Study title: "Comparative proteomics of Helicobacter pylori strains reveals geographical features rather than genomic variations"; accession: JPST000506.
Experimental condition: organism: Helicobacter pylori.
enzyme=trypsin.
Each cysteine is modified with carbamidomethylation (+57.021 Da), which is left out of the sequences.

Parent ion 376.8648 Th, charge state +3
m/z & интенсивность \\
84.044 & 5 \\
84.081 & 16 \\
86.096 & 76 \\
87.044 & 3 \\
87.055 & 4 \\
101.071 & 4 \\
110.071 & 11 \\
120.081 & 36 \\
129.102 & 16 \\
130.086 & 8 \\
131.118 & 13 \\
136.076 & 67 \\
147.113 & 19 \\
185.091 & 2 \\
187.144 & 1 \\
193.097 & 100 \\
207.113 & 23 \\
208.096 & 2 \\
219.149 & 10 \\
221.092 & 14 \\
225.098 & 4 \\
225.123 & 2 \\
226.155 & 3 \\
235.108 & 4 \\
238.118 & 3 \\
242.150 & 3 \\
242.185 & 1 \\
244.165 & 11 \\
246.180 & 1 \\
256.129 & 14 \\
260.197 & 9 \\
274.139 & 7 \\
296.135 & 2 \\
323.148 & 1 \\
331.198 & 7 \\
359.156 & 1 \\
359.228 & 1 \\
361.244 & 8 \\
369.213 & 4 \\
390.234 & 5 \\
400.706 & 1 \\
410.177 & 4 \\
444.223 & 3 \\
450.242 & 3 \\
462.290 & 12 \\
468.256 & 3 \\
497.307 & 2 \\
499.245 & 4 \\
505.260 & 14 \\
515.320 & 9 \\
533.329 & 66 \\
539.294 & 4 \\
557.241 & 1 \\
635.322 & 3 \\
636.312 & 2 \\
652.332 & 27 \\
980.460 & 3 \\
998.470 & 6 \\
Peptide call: LQSFNAHSPK (very high)
Source protein: Pyridoxal phosphate-dependent aminotransferase family protein (HGK51_02940, A0ABD7CBT9); Protein positions: 50-59; Observed mass: 1127.573 Da; Order taken from the database: L1-Q2, F4-N5
Fragment annotation: 84.044 -> imm(Q-NH3) | 84.081 -> imm(K-NH3) | 86.096 -> imm(L/I) | 87.055 -> imm(N) | 101.071 -> imm(Q) | 110.071 -> imm(H) | 120.081 -> imm(F) | 129.102 -> y1-H2O | 130.086 -> y1-NH3 | 147.113 -> y1 | 225.123 -> b2-NH3 | 226.155 -> y2-H2O | 242.150 -> b2 | 244.165 -> y2 | 296.135 -> int AHS | 323.148 -> int NAH | 331.198 -> y3 | 400.706 -> y7++ | 410.177 -> int NAHS | 444.223 -> y8++ | 450.242 -> y4-H2O | 468.256 -> y4 | 499.245 -> y9-H2O++ | 539.294 -> y5 | 635.322 -> y6-H2O | 636.312 -> y6-NH3 | 998.470 -> y9-NH3